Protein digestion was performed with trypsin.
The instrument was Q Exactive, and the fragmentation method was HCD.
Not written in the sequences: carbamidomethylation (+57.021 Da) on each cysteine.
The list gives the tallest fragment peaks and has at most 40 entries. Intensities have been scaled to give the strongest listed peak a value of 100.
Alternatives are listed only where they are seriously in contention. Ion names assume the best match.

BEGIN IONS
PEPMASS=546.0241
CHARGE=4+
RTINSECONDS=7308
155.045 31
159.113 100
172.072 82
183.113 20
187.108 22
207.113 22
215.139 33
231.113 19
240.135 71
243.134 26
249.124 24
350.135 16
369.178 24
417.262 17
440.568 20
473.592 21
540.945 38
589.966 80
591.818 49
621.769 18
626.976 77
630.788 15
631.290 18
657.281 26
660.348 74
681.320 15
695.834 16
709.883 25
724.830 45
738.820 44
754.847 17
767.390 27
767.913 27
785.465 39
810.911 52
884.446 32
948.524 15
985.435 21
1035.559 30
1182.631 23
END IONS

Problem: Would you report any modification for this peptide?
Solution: No, nothing to report.

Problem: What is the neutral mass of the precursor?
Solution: 2180.067 Da, calculated as (m/z − 1.00728) × 4.

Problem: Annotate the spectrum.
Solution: y7 at 785.465; y8 +Y at 948.524; y9 +S at 1035.559; y10 +F at 1182.631; y10^2+ at 591.818; y11^2+ +H at 660.348; y11^3+ at 440.568; y12^2+ +V at 709.883; y12^3+ at 473.592; y13^2+ +D at 767.390; y14^2+ +S at 810.911; y14^3+ at 540.945; y15^2+ +F at 884.446; y15^3+ at 589.966; b2 +GN at 172.072; b2-17 at 155.045; b13-17^2+ at 738.820; int. LE-28 at 215.139; int. LE at 243.134; int. FSD at 350.135

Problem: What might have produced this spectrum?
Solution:
1. GNLEFSDVHFSYPSRANIK (99%)